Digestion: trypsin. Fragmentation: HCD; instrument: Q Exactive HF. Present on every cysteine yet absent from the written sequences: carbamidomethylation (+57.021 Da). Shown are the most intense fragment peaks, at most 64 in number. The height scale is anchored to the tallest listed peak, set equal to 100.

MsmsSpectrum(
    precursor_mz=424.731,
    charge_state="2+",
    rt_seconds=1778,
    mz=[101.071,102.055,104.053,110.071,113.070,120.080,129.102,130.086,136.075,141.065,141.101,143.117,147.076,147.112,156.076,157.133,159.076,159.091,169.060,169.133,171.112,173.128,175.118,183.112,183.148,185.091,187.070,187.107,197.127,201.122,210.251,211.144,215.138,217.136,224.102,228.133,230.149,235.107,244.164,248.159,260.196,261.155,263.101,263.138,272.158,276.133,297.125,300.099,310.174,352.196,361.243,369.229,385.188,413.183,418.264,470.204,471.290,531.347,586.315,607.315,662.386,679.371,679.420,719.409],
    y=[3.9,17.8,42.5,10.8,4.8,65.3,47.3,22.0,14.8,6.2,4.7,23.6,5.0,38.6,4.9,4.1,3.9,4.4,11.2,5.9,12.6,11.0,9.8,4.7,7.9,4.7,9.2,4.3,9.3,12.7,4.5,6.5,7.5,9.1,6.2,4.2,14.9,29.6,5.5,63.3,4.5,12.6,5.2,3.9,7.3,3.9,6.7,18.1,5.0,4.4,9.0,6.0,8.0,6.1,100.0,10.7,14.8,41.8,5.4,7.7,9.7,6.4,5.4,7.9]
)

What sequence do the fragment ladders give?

The uncharged mass of the precursor at m/z 424.731 (2+) is 847.447 Da.

The y ions, taken from the C-terminus, build up from water plus a proton (19.018):
y1 147.112: +128.094 = K
y2 248.159: +101.047 = T
y3 361.243: +113.084 = L/I
y4 418.264: +57.021 = G
y5 531.347: +113.083 = L/I
y6 662.386: +131.039 = M
y7 719.409: +57.023 = G
What is left from the last y ion to MH+: 129.05 = E

Match = EGMLGITK, mass (calc.) = 847.447 Da. Note that the steps do not separate L from I.

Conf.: secure
Peak identities: y4 418.264 | y2 248.159 | y1-H2O 129.102 | M immonium 104.053 | y5 531.347 | y1 147.112 | internal-LG-CO 143.117 | y1-NH3 130.086 | b3-H2O 300.099 | a1 102.055 | y2-H2O 230.149 | y4-NH3 2+ 201.122 | internal-LG 171.112 | b2-H2O 169.060 | b5-H2O 470.204 | y6 662.386 | internal-IT-H2O 197.127 | b2 187.070 | y3 361.243 | y7 719.409 | internal-IT 215.138 | internal-GIT 272.158 | b4-H2O 413.183 | a2 159.076